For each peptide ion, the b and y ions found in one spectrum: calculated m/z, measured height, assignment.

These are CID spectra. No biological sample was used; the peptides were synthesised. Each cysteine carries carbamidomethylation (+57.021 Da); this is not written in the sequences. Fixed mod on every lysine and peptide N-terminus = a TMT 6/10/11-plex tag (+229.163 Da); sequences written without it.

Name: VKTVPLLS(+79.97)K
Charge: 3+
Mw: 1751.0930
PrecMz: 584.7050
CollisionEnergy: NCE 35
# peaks
[886.613 7.0] [b4]; [866.495 16.0] [y5]; [787.544 3.0] [b3];
[769.442 17.0] [y4]; [712.438 2.0] [y8^2+]; [688.920 1.0] [b8^2+];
[686.497 1.0] [b2]; [656.358 1.0] [y3]; [605.420 10.0] [b7^2+];
[548.878 11.0] [b6^2+]; [543.274 5.0] [y2]; [533.809 1.0] [y7^2+];
[492.336 2.0] [b5^2+]; [443.810 100.0] [b4^2+]; [433.751 8.0] [y5^2+];
[394.276 12.0] [b3^2+]; [385.225 10.0] [y4^2+]; [376.276 11.0] [y1];
[343.752 3.0] [b2^2+]; [329.239 2.0] [b1]

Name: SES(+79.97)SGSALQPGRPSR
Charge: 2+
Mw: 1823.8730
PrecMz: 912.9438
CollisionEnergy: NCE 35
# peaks
[1650.769 3.0] [b14]; [1466.684 6.0] [b12]; [1379.643 22.0] [y13];
[1310.583 4.0] [b11]; [1253.561 1.0] [b10]; [1212.644 18.0] [y12];
[1156.508 45.0] [b9]; [1125.612 11.0] [y11]; [1068.591 4.0] [y10];
[1028.450 15.0] [b8]; [981.559 10.0] [y9]; [915.366 2.0] [b7];
[844.329 10.0] [b6]; [825.888 42.0] [b14^2+]; [797.438 37.0] [y7];
[782.372 11.0] [b13^2+]; [757.297 16.0] [b5]; [754.846 9.0] [y14^2+];
[733.846 9.0] [b12^2+]; [700.275 10.0] [b4]; [690.325 4.0] [y13^2+];
[669.379 100.0] [y6]; [613.243 4.0] [b3]; [606.826 8.0] [y12^2+];
[572.326 7.0] [y5]; [515.305 19.0] [y4]; [491.283 2.0] [y9^2+];
[455.764 1.0] [y8^2+]; [446.245 44.0] [b2]; [399.222 1.0] [y7^2+];
[359.204 16.0] [y3]; [317.202 5.0] [b1]; [262.151 2.0] [y2]

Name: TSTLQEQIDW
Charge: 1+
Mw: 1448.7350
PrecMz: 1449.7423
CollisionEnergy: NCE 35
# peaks
[1245.652 100.0] [b9]; [1130.625 41.0] [b8]; [1017.541 48.0] [b7];
[889.483 24.0] [b6]; [760.440 16.0] [b5]; [632.382 8.0] [b4];
[519.298 4.0] [b3]

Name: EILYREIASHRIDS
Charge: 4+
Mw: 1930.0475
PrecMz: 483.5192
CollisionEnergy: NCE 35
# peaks
[714.353 15.8] [y6]; [673.844 15.8] [y11^2+]; [652.874 57.9] [b9^2+];
[627.321 31.6] [y5]; [609.358 100.0] [b8^2+]; [585.381 10.5] [b3];
[573.840 89.5] [b7^2+]; [571.000 15.8] [b12^3+]; [533.305 57.9] [b11^3+];
[524.955 10.5] [y13^3+]; [517.298 63.1] [b6^2+]; [490.262 21.1] [y4];
[472.297 47.4] [b2]; [452.776 52.6] [b5^2+]; [449.741 10.5] [y8^2+];
[393.199 5.3] [y7^2+]; [359.213 10.5] [b1]; [357.680 15.8] [y6^2+];
[314.164 26.3] [y5^2+]

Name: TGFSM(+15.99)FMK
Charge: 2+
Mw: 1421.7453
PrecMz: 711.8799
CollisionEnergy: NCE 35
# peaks
[1092.542 39.1] [y7]; [1047.484 47.8] [b7]; [1035.521 13.0] [y6];
[916.444 21.7] [b6]; [888.452 43.5] [y5]; [801.420 17.4] [y4];
[769.375 17.4] [b5]; [654.385 60.9] [y3]; [622.340 52.2] [b4];
[535.308 69.6] [b3]; [507.316 100.0] [y2]; [388.239 30.4] [b2];
[376.276 95.7] [y1]; [331.218 43.5] [b1]

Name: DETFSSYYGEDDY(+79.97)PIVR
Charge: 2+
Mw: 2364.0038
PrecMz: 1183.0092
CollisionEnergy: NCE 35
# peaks
[1891.779 2.0] [y15]; [1881.694 2.0] [b13]; [1790.731 2.0] [y14];
[1643.662 3.0] [y13]; [1638.665 15.0] [b12]; [1556.630 11.0] [y12];
[1523.638 15.0] [b11]; [1469.599 4.0] [y11]; [1408.611 5.0] [b10];
[1306.535 8.0] [y10]; [1279.568 3.0] [b9]; [1222.547 9.0] [b8];
[1143.472 100.0] [y9]; [1086.450 6.0] [y8]; [1059.483 8.0] [b7];
[1010.914 1.0] [y16^2+]; [957.408 9.0] [y7]; [946.393 1.0] [y15^2+];
[896.420 7.0] [b6]; [842.381 21.0] [y6]; [809.388 10.0] [b5];
[735.303 2.0] [y11^2+]; [727.354 43.0] [y5]; [722.356 7.0] [b4];
[575.287 6.0] [b3]; [572.240 1.0] [y9^2+]; [484.324 8.0] [y4];
[474.240 7.0] [b2]; [345.197 4.0] [b1]

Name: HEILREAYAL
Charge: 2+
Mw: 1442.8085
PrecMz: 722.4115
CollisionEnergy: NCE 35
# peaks
[1241.684 2.0] [b8]; [1078.621 19.0] [b7]; [1077.594 23.0] [y9];
[1007.584 1.0] [b6]; [948.551 27.0] [y8]; [878.541 2.0] [b5];
[835.467 10.0] [y7]; [656.864 100.0] [b9^2+]; [621.346 70.0] [b8^2+];
[609.356 20.0] [b3]; [566.282 2.0] [y5]; [539.814 14.0] [b7^2+];
[504.295 10.0] [b6^2+]; [496.272 45.0] [b2]; [439.774 8.0] [b5^2+];
[367.229 17.0] [b1]; [366.202 1.0] [y3]

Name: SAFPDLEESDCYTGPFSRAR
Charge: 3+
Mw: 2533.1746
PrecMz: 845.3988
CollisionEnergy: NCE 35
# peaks
[1480.646 3.0] [b11]; [1320.616 39.0] [b10]; [1214.573 5.0] [y10];
[1205.589 3.0] [b9]; [1180.539 12.0] [b19^2+]; [1145.020 13.0] [b18^2+];
[1118.557 13.0] [b8]; [1109.497 13.0] [y19^2+]; [1073.979 9.0] [y18^2+];
[1054.543 2.0] [y9]; [1000.444 8.0] [y17^2+]; [989.514 20.0] [b7];
[951.918 4.0] [y16^2+]; [894.404 100.0] [y15^2+]; [891.480 2.0] [y8];
[860.472 11.0] [b6]; [837.862 3.0] [y14^2+]; [790.432 5.0] [y7];
[773.341 45.0] [y13^2+]; [747.387 58.0] [b5]; [733.410 4.0] [y6];
[708.820 33.0] [y12^2+]; [665.304 5.0] [y11^2+]; [636.358 2.0] [y5];
[632.361 2.0] [b4]; [607.790 91.0] [y10^2+]; [535.308 25.0] [b3];
[527.775 5.0] [y9^2+]; [489.289 3.0] [y4]; [446.243 3.0] [y8^2+];
[395.720 5.0] [y7^2+]; [388.239 10.0] [b2]; [367.209 2.0] [y6^2+];
[317.202 5.0] [b1]